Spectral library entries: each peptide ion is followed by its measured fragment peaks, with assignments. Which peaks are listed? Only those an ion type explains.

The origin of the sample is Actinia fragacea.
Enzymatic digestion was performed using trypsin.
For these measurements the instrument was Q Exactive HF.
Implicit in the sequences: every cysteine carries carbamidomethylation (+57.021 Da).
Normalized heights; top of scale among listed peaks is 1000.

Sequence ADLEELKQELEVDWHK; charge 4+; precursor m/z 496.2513
101.071; 143 = Q immonium | 102.055; 712 = E immonium | 110.071; 502 = H immonium | 129.102; 1000 = y1-H2O | 130.086; 146 = y1-NH3 | 147.112; 279 = y1 | 159.076; 811 = a2 | 159.091; 210 = W immonium
187.070; 597 = b2 | 266.160; 226 = y2-H2O | 284.170; 598 = y2 | 342.676; 196 = y5 2+ | 372.174; 186 = internal LEE | 398.191; 154 = y6-H2O 2+ | 439.169; 137 = internal DWH | 470.248; 653 = y3
499.285; 229 = internal ELKQ | 585.274; 676 = y4 | 656.334; 303 = y10 2+ | 684.341; 605 = y5 | 712.872; 149 = y11 2+ | 768.388; 161 = y12-H2O 2+ | 777.394; 176 = y12 2+ | 795.376; 214 = y6-H2O
813.384; 588 = y6 | 832.910; 161 = y13-H2O 2+ | 841.918; 230 = y13 2+ | 926.463; 154 = y7 | 927.469; 180 = b8 | 1055.507; 203 = y8 | 1056.514; 255 = b9 | 1166.540; 182 = y9-NH3
1183.562; 203 = y9
Confidence: firm, 99%

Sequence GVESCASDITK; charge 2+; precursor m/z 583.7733
102.055; 143 = E immonium | 129.102; 1000 = a2 | 130.086; 58 = y1-NH3 | 133.042; 110 = C(cam) immonium | 147.112; 125 = y1 | 157.096; 440 = b2 | 248.159; 119 = y2 | 286.138; 70 = b3
361.242; 84 = y3 | 434.131; 45 = internal CASD | 476.268; 63 = y4 | 563.300; 184 = y5 | 634.336; 221 = y6 | 794.366; 125 = y7 | 881.396; 323 = y8 | 992.427; 67 = y9-H2O
1010.438; 170 = y9
Confidence: firm, 99%

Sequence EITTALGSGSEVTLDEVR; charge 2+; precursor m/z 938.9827
102.055; 113 = a1 | 175.118; 175 = y1 | 215.138; 274 = a2 | 243.132; 192 = b2 | 256.128; 93 = internal TTA-H2O | 274.138; 90 = internal TTA | 274.186; 122 = y2 | 326.169; 96 = b3-H2O
403.228; 175 = y3 | 427.216; 162 = b4-H2O | 498.254; 236 = b5-H2O | 516.264; 128 = b5 | 613.327; 646 = y5-H2O | 732.384; 157 = y6 | 831.450; 112 = y7 | 1104.550; 327 = y10
1191.577; 296 = y11 | 1246.597; 104 = b13 | 1248.601; 1000 = y12 | 1361.686; 432 = y13 | 1432.716; 202 = y14 | 1533.754; 123 = y15
Confidence: firm, 99%

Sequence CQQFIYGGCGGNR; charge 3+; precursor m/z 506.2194
101.071; 45 = Q immonium | 115.050; 31 = internal GG | 120.081; 144 = F immonium | 133.043; 131 = a1 | 136.075; 1000 = Y immonium | 175.118; 102 = y1 | 193.097; 29 = internal YG-CO | 218.058; 35 = internal GC
221.091; 58 = internal YG | 257.123; 29 = internal QQ | 273.607; 23 = y5-NH3 2+ | 275.079; 34 = internal GGC | 276.133; 46 = internal QF | 278.112; 30 = internal YGG | 282.120; 85 = y5 2+ | 289.095; 203 = b2
346.181; 58 = y3 | 386.177; 35 = y4-NH3 | 389.217; 33 = internal QFI | 400.126; 60 = b3-NH3 | 403.203; 338 = y4 | 417.153; 320 = b3 | 536.226; 82 = a4 | 546.209; 45 = b4-H2O
547.193; 44 = b4-NH3 | 552.276; 23 = internal QFIY | 563.233; 131 = y5 | 564.221; 332 = b4 | 620.254; 193 = y6 | 660.249; 22 = y7-NH3 | 677.272; 556 = y7 | 840.338; 305 = y8
Confidence: firm, 99%